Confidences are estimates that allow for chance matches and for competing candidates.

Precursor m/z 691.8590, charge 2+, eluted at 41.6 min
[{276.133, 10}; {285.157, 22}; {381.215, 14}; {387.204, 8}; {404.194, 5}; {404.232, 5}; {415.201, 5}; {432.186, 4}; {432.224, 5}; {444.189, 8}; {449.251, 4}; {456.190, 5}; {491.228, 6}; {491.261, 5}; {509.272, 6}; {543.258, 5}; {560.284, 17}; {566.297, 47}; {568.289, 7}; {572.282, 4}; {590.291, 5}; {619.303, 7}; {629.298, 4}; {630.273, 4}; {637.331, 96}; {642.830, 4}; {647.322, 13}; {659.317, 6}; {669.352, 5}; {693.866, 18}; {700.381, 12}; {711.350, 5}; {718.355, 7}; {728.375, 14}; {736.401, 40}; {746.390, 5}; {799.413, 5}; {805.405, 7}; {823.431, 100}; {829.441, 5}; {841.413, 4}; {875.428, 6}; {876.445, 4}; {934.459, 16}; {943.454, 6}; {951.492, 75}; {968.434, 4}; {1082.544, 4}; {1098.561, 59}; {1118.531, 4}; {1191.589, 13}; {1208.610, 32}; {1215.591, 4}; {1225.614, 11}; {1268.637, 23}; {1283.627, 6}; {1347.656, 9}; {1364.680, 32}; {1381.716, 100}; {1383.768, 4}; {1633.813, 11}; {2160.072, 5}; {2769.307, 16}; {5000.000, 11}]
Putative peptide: VGQFQSVAGQFSK
Match confidence: very strong
Mods: none; Chemical formula: C62H95N17O19; Precursor mass error: +3.2 ppm; Bonds covered: 9 of 12; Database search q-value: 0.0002; Neutral mass: 1381.703 Da; Residues the ladder does not order: G2-Q3, F11-K13
Fragment matches: y3 = 381.215, y4 = 509.272, y5 = 566.297, y6 = 637.331, y7 = 736.401, y8 = 823.431, y9 = 951.492, y10 = 1098.561, y12 = 1283.627, b3 = 285.157, b4 = 432.224, b5 = 560.284, b6 = 647.322, b7 = 746.390, y4-H2O = 491.261, y9-NH3 = 934.459, y11-H2O = 1208.610, b4-NH3 = 415.201, b5-NH3 = 543.258, b6-H2O = 629.298, b7-H2O = 728.375, b8-H2O = 799.413, a4 = 404.232, internal QF = 276.133, internal QFQ = 404.194, internal QFQS = 491.228

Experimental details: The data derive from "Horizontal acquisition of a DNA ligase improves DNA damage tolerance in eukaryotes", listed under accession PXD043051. The sample under study is from Adineta vaga. Recorded for this sample: material: whole animal soluble protein extract. For digestion, trypsin was used. Measured on timsTOF Pro.